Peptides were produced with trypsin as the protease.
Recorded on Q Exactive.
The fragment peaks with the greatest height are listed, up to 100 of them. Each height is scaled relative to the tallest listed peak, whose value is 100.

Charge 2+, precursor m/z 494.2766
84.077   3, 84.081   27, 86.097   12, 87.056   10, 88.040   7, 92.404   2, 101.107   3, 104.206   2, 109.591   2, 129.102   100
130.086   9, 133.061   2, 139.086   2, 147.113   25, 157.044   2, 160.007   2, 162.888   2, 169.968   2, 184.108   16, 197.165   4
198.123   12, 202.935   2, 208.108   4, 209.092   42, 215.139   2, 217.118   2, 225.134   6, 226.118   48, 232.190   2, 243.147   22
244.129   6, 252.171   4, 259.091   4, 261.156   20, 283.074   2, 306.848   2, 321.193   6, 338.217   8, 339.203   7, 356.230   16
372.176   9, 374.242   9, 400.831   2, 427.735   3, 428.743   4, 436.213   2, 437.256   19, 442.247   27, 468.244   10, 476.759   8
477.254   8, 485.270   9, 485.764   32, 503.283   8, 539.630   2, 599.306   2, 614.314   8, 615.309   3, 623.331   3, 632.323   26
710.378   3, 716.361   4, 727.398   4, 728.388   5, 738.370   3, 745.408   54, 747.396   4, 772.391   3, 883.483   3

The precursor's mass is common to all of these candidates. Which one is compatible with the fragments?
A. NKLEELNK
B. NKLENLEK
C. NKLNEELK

Option: A; peptide: NKLEELNK. Looking at matched b and y ions, we get 12 for A, 9 for B and 7 for C.

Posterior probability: 99%
Interpreted peaks: 84.081: imm K-17, 86.097: imm L/I, 87.056: a1, 101.107: imm K, 129.102: y1-18, 130.086: y1-17, 147.113: y1, 225.134: b2-18, 226.118: b2-17, 243.147: b2, 244.129: y2-17, 259.091: internal EE, 261.156: y2, 338.217: b3-18, 339.203: b3-17, 356.230: b3, 372.176: internal LEE, 374.242: y3, 428.743: y7-17^2, 437.256: y7^2, 468.244: b4-17, 485.270: b4, 485.764: precursor-17^2, 503.283: y4, 614.314: b5, 632.323: y5, 710.378: b6-17, 727.398: b6, 728.388: y6-17, 745.408: y6